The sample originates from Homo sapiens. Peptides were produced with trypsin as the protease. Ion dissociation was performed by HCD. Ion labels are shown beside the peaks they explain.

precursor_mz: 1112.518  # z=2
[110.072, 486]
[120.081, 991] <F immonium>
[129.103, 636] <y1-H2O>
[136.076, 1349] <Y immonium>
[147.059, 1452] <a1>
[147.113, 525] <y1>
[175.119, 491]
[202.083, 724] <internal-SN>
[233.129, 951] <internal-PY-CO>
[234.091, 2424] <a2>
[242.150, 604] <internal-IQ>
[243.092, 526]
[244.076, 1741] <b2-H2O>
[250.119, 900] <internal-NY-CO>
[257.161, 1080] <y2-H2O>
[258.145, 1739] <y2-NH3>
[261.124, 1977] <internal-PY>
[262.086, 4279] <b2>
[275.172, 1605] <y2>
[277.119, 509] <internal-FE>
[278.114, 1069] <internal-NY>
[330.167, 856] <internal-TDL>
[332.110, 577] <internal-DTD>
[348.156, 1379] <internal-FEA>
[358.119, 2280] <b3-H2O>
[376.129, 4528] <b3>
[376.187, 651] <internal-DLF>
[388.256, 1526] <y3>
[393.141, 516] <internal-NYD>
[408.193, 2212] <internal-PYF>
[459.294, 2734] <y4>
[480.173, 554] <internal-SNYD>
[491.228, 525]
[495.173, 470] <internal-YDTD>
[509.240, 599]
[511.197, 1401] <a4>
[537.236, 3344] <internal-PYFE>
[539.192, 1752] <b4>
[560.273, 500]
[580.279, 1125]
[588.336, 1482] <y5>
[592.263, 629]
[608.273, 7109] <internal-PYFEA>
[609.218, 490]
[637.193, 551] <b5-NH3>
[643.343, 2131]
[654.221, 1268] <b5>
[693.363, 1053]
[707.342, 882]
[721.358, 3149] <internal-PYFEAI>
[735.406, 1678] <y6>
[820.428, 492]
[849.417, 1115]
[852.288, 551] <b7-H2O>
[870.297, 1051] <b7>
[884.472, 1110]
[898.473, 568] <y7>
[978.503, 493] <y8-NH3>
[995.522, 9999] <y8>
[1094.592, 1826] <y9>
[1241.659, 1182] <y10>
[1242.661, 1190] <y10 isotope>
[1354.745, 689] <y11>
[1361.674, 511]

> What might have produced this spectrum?
(+43.01)-MSNYDTDLFVPYFEAIQK (0.99)

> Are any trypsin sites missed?
No missed cleavages.